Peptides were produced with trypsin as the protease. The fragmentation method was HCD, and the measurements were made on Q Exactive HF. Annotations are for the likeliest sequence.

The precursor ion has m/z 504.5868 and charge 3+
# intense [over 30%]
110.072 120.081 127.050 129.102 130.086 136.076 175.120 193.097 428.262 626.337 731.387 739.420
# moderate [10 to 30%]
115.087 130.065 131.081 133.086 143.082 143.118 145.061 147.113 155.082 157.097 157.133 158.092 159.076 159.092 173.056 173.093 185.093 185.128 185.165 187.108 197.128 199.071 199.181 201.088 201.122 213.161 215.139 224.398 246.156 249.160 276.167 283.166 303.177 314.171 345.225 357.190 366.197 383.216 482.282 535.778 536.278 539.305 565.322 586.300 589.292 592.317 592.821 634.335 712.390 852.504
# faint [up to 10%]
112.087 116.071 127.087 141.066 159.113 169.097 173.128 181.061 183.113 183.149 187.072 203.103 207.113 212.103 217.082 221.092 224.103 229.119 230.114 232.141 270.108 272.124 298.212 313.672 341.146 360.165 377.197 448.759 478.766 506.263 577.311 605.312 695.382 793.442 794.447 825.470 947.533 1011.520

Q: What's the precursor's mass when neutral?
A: Take the m/z, subtract 1.00728, multiply what remains by 3, and you get 1510.739 Da.

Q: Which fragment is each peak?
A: 175.120 [y(1)], 246.156 [y(2)], 383.216 [y(3)], 482.282 [y(4)], 539.305 [y(5)], 626.337 [y(6)], 313.672 [y(6)^2], 739.420 [y(7)], 852.504 [y(8)], 173.056 [b(2)], 158.092 [y(1)-17], 145.061 [a(2)], 212.103 [internal SAA-18], 230.114 [internal SAA], 272.124 [internal AAE], 314.171 [internal AEL], 110.072 [imm H], 112.087 [imm R-17]

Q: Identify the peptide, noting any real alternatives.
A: GDESAAELLSGVHAR (prob. 99%)

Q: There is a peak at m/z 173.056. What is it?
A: mz=173.056; ion=b(2); description=the first 2 residues (GD), charge 1+

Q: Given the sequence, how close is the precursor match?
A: The deviation from the calculated m/z of 504.5865 is +0.7 ppm.

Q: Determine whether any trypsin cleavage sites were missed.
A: Count: 0.